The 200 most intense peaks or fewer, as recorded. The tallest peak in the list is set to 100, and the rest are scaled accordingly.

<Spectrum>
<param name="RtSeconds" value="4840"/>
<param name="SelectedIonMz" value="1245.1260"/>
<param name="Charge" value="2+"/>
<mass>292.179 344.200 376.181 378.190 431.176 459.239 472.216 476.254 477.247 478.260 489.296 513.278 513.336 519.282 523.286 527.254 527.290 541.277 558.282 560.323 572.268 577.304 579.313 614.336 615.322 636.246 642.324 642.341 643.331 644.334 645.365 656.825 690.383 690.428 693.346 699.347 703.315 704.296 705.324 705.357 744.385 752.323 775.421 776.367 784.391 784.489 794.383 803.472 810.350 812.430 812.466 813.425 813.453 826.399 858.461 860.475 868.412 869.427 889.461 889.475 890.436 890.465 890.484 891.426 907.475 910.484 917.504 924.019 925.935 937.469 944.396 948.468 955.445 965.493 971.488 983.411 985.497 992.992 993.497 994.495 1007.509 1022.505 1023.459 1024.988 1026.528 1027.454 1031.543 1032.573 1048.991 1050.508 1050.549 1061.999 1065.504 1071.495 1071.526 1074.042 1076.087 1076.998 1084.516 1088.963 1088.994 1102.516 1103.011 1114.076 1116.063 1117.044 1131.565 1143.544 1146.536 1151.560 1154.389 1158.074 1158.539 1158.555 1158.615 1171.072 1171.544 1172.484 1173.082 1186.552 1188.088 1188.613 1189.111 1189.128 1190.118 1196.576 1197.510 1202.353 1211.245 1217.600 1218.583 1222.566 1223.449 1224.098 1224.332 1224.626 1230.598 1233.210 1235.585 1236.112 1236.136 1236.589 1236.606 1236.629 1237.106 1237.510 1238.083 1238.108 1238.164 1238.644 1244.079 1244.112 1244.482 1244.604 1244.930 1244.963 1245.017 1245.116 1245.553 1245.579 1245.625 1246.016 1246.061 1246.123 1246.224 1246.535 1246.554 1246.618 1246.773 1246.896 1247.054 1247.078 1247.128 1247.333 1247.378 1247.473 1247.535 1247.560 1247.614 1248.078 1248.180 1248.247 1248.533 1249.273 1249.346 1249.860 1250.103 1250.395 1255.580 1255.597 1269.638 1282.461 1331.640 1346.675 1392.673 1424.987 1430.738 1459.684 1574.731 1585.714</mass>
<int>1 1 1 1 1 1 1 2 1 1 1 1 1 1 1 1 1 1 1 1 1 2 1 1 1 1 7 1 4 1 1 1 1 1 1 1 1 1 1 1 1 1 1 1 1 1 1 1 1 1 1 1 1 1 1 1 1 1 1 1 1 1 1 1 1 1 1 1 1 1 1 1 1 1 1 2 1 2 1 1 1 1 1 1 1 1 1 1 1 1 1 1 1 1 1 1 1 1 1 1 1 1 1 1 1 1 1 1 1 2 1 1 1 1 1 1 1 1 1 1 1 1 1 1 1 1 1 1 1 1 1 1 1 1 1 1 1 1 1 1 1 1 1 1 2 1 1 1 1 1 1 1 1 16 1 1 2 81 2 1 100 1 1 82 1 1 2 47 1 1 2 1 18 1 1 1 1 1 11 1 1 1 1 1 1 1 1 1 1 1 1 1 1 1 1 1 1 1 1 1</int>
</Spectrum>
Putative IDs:
#1 DIYLHPEQFSVENNLLTPTMK - fairly confident
Molecular formula: C112H173N27O35S
Intensity explained: 57%
Bonds covered: 11 of 20
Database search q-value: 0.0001
Neutral mass: 2488.237 Da
Identified fragments:
ion	m/z
y4	476.254
y5	577.304
y6	690.383
y7	803.472
y8	917.504
y9	1031.543
y12	1346.675
y17(2+)	992.992
b5	642.324
b7	868.412
b9	1143.544
b10	1230.598
b17(2+)	1007.509
b11-17(2+)	656.825
b15-18(2+)	891.426
b16-17(2+)	948.468
p-18(2+)	1236.112
p(2+)	1245.116
internal-LHPE	477.247
b5 iso1	643.331
b5 iso2	644.334
y17(2+) iso1	993.497
p-18(2+) iso1	1236.606
p-18(2+) iso2	1237.106
p(2+) iso1	1245.625
p(2+) iso2	1246.123

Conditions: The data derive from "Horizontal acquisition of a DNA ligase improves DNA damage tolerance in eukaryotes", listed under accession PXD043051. The sample analysed here came from Adineta vaga. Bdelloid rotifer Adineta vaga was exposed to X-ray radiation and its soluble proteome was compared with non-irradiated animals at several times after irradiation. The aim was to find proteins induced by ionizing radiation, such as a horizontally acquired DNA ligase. Recorded for this sample: material: whole animal soluble protein extract. The protease used was trypsin. Instrument of acquisition: timsTOF Pro.